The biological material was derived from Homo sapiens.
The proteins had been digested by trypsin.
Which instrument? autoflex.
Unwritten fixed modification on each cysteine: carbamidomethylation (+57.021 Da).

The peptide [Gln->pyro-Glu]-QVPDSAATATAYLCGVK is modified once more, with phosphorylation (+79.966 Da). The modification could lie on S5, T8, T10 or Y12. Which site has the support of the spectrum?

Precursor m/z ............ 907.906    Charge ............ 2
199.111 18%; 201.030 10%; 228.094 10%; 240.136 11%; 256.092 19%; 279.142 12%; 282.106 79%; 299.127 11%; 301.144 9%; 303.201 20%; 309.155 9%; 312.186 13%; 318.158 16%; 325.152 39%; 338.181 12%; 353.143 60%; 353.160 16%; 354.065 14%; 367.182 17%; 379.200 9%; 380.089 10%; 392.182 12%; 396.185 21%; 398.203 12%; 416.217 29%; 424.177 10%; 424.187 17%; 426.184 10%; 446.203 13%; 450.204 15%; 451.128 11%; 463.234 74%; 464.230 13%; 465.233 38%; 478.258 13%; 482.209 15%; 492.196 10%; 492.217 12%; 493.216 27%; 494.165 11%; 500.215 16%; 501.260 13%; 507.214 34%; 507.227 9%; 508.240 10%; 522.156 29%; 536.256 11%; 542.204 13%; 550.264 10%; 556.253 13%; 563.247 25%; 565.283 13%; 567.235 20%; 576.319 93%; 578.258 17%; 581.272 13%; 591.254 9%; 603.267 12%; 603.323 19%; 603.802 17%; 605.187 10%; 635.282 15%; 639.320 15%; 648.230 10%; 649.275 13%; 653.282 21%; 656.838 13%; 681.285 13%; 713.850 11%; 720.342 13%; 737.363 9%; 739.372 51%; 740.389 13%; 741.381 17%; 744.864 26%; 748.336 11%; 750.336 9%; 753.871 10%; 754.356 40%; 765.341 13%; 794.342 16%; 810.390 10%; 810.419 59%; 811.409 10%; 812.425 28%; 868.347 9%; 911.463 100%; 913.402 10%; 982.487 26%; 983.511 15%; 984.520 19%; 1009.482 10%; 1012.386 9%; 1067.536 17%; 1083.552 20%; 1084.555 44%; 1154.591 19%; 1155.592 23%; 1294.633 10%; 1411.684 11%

y10 at 1083.552 and y11 at 1154.591 will fit S5 but will not fit T8. On the basis of y8 at 911.463, y9 at 982.487 and y10 at 1083.552, the site that fits is S5, not T10. Checked against y6 at 739.372, y7 at 810.419 and y8 at 911.463: S5 fits, no fit for Y12. The modification sits at S5, so the peptide is [Gln->pyro-Glu]-QVPDS[Phospho]AATATAYLCGVK.

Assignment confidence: 99%
Labelled peaks: 303.201 [y3], 380.089 [PDS[Phospho] internal], 446.203 [y4-17], 463.234 [y4], 492.217 [b5-98], 522.156 [PDS[Phospho]AA internal], 563.247 [b6-98], 576.319 [y5], 739.372 [y6], 753.871 [y15-98^2], 794.342 [y15-17^2], 810.419 [y7], 911.463 [y8], 982.487 [y9], 1083.552 [y10], 1154.591 [y11], 1155.592 [y11 iso1], 1294.633 [y13-98]